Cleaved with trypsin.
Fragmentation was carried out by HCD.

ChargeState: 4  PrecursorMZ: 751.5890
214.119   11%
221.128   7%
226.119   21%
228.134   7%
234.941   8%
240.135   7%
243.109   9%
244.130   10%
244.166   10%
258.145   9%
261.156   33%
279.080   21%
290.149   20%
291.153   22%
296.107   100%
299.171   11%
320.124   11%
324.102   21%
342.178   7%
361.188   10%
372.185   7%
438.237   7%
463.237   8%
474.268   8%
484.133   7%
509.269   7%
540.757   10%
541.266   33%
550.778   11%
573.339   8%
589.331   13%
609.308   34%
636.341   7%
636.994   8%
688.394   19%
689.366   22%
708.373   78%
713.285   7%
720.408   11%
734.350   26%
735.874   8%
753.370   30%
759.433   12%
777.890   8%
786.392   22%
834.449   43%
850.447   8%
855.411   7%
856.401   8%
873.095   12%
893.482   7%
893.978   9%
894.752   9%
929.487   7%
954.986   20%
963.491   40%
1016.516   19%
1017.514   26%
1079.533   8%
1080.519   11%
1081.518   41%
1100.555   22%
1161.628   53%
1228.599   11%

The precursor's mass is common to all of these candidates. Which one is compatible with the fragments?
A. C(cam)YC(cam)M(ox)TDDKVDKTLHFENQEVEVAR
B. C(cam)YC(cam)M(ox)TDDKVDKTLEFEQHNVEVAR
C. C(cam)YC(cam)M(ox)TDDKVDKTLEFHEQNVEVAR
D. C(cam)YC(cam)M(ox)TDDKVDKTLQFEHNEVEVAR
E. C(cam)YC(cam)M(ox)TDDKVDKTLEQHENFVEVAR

Best fit: E
Matches (b and y ions) = 7 for A, 11 for B, 11 for C, 7 for D and 13 for E.

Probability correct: 99%
Labelled peaks: 474.268 y4; 573.339 y5; 720.408 y6; 834.449 y7; 963.491 y8; 1100.555 y9; 550.778 y9²⁺; 1228.599 y10; 735.874 y12²⁺; 786.392 y13²⁺; 850.447 y14²⁺; 324.102 b2; 484.133 b3; 777.890 y13-NH3²⁺; 296.107 a2; 361.188 internal NFV